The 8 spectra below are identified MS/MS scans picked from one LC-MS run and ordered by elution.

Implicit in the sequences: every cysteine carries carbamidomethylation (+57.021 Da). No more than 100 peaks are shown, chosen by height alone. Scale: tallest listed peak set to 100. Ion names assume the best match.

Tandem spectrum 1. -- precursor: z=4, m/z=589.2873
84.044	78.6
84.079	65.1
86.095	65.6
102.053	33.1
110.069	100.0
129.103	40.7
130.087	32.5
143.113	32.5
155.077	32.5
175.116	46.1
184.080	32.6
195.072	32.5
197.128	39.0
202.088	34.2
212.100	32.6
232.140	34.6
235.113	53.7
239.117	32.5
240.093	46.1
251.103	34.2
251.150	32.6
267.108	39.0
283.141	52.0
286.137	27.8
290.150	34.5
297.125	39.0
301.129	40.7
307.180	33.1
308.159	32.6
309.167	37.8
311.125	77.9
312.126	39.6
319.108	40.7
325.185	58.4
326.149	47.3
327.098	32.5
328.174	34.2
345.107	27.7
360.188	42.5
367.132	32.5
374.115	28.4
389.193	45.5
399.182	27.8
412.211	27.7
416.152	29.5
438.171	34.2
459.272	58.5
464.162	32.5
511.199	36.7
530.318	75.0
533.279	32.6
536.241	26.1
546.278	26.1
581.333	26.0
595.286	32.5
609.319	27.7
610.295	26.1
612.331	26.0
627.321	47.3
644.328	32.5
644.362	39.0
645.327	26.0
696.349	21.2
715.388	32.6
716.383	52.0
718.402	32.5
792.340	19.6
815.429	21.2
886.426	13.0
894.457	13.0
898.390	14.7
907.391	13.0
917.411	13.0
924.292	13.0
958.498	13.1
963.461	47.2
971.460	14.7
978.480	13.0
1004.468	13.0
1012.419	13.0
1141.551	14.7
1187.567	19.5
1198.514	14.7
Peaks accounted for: y1 +R = 175.116, y2 +G = 232.140, y3 +Q = 360.188, y4 +V = 459.272, y5 +A = 530.318, y6 +N = 644.362, y7 +A = 715.388, b2 +NP = 212.100, b3 +I = 325.185, b4 +S = 412.211, b7 +GSA = 627.321, y20-NH3²⁺ = 963.461, b2-NH3 = 195.072, b3-H2O = 307.180, b3-NH3 = 308.159, b7-H2O = 609.319, b7-NH3 = 610.295, int. GID = 286.137, immonium Q-NH3 = 84.044, immonium L/I = 86.095
ID: NPISGSAVNSAGIDNNQANAVQGR
Chance of being right: 90%
Bond coverage: 11 of 23 | Order not shown by the fragments: N1-P2, G5-A7, V8-Q17

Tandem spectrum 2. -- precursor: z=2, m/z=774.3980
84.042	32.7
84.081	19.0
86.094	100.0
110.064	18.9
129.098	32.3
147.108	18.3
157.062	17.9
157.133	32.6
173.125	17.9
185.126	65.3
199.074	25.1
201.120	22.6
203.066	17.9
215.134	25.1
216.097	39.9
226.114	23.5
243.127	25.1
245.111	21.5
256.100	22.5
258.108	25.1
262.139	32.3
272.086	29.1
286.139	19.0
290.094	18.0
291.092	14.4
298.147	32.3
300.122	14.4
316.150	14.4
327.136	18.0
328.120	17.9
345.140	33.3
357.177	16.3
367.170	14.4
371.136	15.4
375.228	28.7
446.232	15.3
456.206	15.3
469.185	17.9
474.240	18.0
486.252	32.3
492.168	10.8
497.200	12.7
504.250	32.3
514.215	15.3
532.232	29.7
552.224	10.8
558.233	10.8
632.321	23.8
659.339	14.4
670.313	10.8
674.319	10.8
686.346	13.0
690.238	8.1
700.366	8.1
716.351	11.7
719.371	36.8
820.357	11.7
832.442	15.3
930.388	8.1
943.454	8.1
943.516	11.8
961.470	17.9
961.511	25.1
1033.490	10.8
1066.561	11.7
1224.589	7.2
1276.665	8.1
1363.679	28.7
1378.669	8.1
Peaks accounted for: y1 +K = 147.108, y2 +D = 262.139, y3 +I = 375.228, y4 +E = 504.250, y5 +Q = 632.321, y6 +S = 719.371, y7 +I = 832.442, y8 +E = 961.470, y11 +DSL = 1276.665, y12 +S = 1363.679, b2 +IA = 185.126, b7 = 716.351, y2-NH3 = 245.111, y4-H2O = 486.252, y8-H2O = 943.454, b5-H2O = 456.206, a2 = 157.133, int. SDS-H2O = 272.086, int. SDS = 290.094, int. DSL = 316.150, int. SQE = 345.140, immonium E-H2O = 84.042, immonium K-NH3 = 84.081, immonium L/I = 86.094
ID: IASDSLEISQEIDK
Chance of being right: 99%
Bond coverage: 10 of 13 | Order not shown by the fragments: I1-A2, D4-L6

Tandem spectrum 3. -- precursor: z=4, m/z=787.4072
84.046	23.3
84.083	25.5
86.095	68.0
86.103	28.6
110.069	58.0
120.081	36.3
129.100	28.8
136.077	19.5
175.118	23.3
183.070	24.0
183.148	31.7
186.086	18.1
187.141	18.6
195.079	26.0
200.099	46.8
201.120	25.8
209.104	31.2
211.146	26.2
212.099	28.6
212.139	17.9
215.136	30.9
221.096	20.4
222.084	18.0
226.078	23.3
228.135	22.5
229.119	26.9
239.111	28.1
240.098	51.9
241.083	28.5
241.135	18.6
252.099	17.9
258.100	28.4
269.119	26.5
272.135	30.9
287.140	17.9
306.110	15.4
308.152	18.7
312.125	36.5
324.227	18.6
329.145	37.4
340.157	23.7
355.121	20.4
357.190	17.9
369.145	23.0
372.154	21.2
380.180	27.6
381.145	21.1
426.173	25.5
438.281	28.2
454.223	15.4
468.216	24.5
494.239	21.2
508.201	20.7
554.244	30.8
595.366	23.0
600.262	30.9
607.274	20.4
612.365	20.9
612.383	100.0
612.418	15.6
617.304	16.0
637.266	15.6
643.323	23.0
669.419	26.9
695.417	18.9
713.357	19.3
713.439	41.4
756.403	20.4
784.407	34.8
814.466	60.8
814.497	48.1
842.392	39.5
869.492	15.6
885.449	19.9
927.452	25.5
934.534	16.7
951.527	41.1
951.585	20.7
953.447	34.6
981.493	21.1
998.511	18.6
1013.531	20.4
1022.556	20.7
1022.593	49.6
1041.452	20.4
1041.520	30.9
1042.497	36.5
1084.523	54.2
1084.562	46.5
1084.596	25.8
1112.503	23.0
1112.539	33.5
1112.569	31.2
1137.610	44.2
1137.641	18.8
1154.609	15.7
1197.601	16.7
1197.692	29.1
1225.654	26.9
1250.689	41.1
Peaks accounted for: y1 +R = 175.118, y5 = 612.383, y6 +T = 713.439, y7 +T = 814.466, y8 +H = 951.527, y9 +A = 1022.556, y10 +D = 1137.610, y11 +I = 1250.689, b2 +AQ = 200.099, b3 +E = 329.145, b7 = 784.407, b9 +EK = 1041.520, b10 +A = 1112.569, b11 +I = 1225.654, y2-NH3 = 272.135, y5-NH3 = 595.366, y6-H2O = 695.417, y8-NH3 = 934.534, b2-NH3 = 183.070, b3-NH3 = 312.125, a7 = 756.403, a9 = 1013.531, a10 = 1084.562, int. PLI = 324.227, int. HTT = 340.157, int. ARE = 357.190, int. QEN = 372.154, immonium E-H2O = 84.046, immonium K-NH3 = 84.083, immonium L/I = 86.095, immonium H = 110.069
ID: AQEVAREEKAIQQENATIDAHTTPLINR
Chance of being right: 90%
Bond coverage: 14 of 27 | Order not shown by the fragments: A1-Q2, V4-E7, E8-K9, Q12-T17, P24-N27

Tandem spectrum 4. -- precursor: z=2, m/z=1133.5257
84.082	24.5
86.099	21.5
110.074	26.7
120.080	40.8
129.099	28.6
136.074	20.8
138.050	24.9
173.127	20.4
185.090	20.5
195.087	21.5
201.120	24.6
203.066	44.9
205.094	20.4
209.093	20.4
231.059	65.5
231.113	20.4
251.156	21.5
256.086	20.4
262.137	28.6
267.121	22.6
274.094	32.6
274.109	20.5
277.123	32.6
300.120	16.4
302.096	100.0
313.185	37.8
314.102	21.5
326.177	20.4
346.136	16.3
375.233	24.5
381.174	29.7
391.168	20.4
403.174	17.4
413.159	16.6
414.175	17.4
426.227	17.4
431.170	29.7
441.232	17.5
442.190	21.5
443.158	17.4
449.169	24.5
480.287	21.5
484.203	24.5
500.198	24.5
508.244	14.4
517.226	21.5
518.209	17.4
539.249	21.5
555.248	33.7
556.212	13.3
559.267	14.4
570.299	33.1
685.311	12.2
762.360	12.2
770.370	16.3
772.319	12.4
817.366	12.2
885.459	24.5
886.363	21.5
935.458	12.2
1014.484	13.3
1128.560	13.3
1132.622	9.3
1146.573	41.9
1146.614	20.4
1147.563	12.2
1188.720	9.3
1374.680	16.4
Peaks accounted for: y2 +DK = 262.137, y3 +L = 375.233, y10 = 1146.573, y12 +LD = 1374.680, b2 +DD = 231.059, b3 +A = 302.096, b4 +F = 449.169, y5-H2O = 559.267, y7-NH3 = 817.366, y10-H2O = 1128.560, b4-H2O = 431.170, b14-NH3²⁺ = 772.319, a2 = 203.066, a3 = 274.109, int. DPS = 300.120, int. PSK = 313.185, int. LDP = 326.177, int. PSKQE = 570.299, immonium K-NH3 = 84.082, immonium L/I = 86.099, immonium F = 120.080, y10+i = 1147.563
ID: DDAFESLNLDPSKQESDLDK
Chance of being right: 90%
Bond coverage: 7 of 19 | Order not shown by the fragments: E5-N8, L9-D10, P11-D17, D19-K20

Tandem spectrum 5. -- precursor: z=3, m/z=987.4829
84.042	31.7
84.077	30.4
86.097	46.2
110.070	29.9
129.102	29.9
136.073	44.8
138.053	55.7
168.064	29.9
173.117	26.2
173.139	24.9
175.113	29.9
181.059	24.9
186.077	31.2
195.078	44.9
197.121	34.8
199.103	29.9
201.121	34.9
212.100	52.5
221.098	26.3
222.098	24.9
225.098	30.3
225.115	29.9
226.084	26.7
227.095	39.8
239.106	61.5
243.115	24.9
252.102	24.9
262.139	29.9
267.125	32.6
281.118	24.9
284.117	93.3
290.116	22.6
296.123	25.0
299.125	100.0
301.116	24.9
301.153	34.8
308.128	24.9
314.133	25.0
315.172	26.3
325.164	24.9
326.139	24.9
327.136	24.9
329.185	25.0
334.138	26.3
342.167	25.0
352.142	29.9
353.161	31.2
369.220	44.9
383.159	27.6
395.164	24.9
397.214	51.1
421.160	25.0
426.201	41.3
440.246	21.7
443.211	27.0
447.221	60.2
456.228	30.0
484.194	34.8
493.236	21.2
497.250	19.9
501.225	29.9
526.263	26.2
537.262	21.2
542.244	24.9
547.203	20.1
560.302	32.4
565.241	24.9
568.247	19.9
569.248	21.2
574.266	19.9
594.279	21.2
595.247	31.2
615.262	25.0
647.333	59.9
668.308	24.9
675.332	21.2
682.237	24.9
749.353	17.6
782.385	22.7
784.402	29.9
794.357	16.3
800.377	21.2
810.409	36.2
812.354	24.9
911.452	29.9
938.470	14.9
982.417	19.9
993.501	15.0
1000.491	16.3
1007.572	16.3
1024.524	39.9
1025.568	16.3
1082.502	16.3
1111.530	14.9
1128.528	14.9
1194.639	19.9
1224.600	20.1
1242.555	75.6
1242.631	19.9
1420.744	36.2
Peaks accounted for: y2 +DK = 262.139, y4 +NA = 447.221, y5 +L = 560.302, y6 +S = 647.333, y7 +Y = 810.409, y8 +T = 911.452, y8²⁺ = 456.228, y9 +L = 1024.524, y11 +GL = 1194.639, y13 +PE = 1420.744, b2 +SL = 201.121, b3 +Q = 329.185, b4 +N = 443.211, b5 +M = 574.266, b6 +T = 675.332, b7 +H = 812.354, b9 +ST = 1000.491, b10 +Q = 1128.528, b11 +N = 1242.555, y1-H2O = 129.102, y3-H2O = 315.172, b4-NH3 = 426.201, b7-H2O = 794.357, b9-H2O = 982.417, b10-NH3 = 1111.530, int. SPE-H2O = 296.123, int. NAD = 301.116, int. SPE = 314.133, int. PEGL = 397.214, int. NMTH = 484.194, immonium E-H2O = 84.042, immonium L/I = 86.097, immonium H = 110.070
ID: SLQNMTHSTQNPNSPEGLLTYSLNADK
Chance of being right: 99%
Bond coverage: 18 of 26 | Order not shown by the fragments: S1-L2, S8-T9, P12-S14, P15-E16, G17-L18, N24-A25, D26-K27

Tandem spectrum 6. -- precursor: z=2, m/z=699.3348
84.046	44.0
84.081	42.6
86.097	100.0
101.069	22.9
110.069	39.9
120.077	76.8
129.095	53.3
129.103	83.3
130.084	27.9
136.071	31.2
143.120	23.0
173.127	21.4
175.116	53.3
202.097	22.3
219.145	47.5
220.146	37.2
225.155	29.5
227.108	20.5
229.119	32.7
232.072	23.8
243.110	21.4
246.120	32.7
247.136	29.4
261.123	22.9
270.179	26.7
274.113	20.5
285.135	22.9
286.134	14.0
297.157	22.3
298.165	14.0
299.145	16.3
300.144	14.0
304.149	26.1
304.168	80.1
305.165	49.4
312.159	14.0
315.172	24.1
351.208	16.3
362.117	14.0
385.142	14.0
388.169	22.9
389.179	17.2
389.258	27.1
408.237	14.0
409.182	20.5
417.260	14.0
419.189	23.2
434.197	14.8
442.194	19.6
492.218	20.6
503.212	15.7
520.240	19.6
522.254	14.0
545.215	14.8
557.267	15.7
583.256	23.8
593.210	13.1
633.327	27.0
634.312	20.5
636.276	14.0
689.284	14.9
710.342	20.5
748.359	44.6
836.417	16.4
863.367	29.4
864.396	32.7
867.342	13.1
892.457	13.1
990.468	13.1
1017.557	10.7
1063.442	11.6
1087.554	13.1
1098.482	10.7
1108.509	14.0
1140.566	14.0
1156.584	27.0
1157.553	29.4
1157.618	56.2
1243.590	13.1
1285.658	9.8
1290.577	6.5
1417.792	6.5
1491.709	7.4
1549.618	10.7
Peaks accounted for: y1 +R = 175.116, y2 +E = 304.168, y3 +L = 417.260, y5 +SE = 633.327, b6 = 636.276, immonium E-H2O = 84.046, immonium K-NH3 = 84.081, immonium L/I = 86.097
ID: KGAYESESELER
Chance of being right: 90%
Bond coverage: 5 of 11 | Order not shown by the fragments: K1-S6, S8-E9

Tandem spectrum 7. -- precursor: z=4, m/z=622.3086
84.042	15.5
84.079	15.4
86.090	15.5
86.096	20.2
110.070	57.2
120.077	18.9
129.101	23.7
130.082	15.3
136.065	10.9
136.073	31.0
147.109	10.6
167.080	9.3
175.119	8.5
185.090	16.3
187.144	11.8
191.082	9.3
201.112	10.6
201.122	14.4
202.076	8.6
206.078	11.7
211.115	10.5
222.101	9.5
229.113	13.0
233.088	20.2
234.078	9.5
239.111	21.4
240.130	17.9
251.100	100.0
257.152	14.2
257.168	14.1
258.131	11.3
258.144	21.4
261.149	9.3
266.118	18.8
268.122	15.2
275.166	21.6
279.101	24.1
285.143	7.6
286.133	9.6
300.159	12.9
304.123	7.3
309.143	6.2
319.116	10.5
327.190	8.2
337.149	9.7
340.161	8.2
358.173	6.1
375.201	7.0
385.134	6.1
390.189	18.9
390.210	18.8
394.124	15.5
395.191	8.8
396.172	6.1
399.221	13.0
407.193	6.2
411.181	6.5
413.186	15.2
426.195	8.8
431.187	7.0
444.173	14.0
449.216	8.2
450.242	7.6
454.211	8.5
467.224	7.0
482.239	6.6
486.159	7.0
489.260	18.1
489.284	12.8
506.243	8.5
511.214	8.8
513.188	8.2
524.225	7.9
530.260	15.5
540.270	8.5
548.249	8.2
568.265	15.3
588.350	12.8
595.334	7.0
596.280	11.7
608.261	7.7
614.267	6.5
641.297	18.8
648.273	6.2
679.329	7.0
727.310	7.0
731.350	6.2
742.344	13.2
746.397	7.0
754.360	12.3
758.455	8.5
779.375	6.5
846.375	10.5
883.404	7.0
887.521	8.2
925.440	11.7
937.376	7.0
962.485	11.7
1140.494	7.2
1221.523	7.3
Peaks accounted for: y1 +K = 147.109, y2 +Q = 275.166, y3 +D = 390.189, y4 +V = 489.260, y5 +V = 588.350, y7 +GL = 758.455, b2 +DY = 279.101, b3 +D = 394.124, b5 +LT = 608.261, b7 +HT = 846.375, b10 +PMF = 1221.523, y1-H2O = 129.101, y1-NH3 = 130.082, y2-NH3 = 258.144, b6-H2O = 727.310, b8-H2O = 925.440, a2 = 251.100, int. IEG = 300.159, int. THT = 340.161, int. EGLV = 399.221, int. FHQ = 413.186, int. DLTH = 467.224, int. PMFHQI = 754.360, immonium E-H2O = 84.042, immonium K-NH3 = 84.079, immonium L/I = 86.096, immonium H = 110.070, immonium Y = 136.073
ID: DYDLTHTPMFHQIEGLVVDQK
Chance of being right: 99%
Bond coverage: 11 of 20 | Order not shown by the fragments: D1-Y2, L4-T5, H6-T7, P8-F10, H11-E14, G15-L16

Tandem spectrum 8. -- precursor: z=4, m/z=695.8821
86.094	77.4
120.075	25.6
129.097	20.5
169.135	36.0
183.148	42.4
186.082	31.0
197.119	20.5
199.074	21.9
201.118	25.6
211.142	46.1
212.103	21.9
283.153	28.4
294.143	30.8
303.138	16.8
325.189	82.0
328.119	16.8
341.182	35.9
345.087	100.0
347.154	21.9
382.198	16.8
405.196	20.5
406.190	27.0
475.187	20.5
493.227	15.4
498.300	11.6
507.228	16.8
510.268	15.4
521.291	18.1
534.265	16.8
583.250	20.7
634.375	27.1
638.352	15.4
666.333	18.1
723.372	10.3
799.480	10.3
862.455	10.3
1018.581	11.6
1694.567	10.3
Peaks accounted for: y2 +M[+15.9949]K = 294.143, y4 +VQ = 521.291, y5 +L = 634.375, y7 +ID = 862.455, y9 +GV = 1018.581, b2 +AN = 186.082, b4 +PV = 382.198, y1-H2O = 129.097, y3-NH3 = 405.196, immonium L/I = 86.094
ID: ANPVPINIPIGAEDTFIGVIDLVQM[+15.9949]K
Chance of being right: 90%
Bond coverage: 7 of 25 | Order not shown by the fragments: A1-N2, P3-V4, P5-I17, G18-V19, I20-D21, V23-Q24, M25-K26

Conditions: Sample conditions: organism: Helicobacter pylori. The proteins had been digested by trypsin.